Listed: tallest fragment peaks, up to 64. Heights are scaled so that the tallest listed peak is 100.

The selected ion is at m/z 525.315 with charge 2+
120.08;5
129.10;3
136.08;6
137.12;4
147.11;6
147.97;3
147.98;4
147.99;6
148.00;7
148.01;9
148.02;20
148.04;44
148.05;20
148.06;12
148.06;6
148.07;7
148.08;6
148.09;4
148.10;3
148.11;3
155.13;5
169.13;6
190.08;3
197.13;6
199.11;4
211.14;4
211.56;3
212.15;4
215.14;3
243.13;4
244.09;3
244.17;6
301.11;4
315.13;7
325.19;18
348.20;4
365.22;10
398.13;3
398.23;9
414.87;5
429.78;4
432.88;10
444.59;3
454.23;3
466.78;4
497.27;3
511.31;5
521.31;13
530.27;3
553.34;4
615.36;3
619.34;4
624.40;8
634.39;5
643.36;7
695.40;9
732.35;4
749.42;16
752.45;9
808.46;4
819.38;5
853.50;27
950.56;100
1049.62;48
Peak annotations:
155.13: y1
212.15: y2
398.23: y3
511.31: y4
624.40: y5
752.45: y6
853.50: y7
950.56: y8
197.13: b2
137.12: y1-18
466.78: y8-18(2+)
521.31: b5-18
634.39: b6-18
169.13: a2
1049.62: parent
553.34: internal PTQII
Best hit: VPTQIIWGK[Label:13C(6)15N(2)] (prob. 0.99)
Monoisotopic mass: 1048.6161 Da
Explained intensity: 43%
Bond coverage: 8 of 8
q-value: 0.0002
Protein match: Monoacylglycerol lipase ABHD6 (ABHD6, Q9BV23)
Residues: 268-276
Species: Homo sapiens

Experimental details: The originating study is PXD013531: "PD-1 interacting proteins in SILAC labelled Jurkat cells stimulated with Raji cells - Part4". organism=Homo sapiens. Sample conditions: strain: Jurkat T cells with heavy-labelled Raji B cells; material: PD-1-OST affinity-purified complexes from cell lysate; extract: Strep-Tactin affinity purification. The digestion used trypsin. The mass spectrometer used for acquisition was Orbitrap Fusion Lumos. Processing: isotope clusters collapsed and converted to charge 1; other peaks left as measured.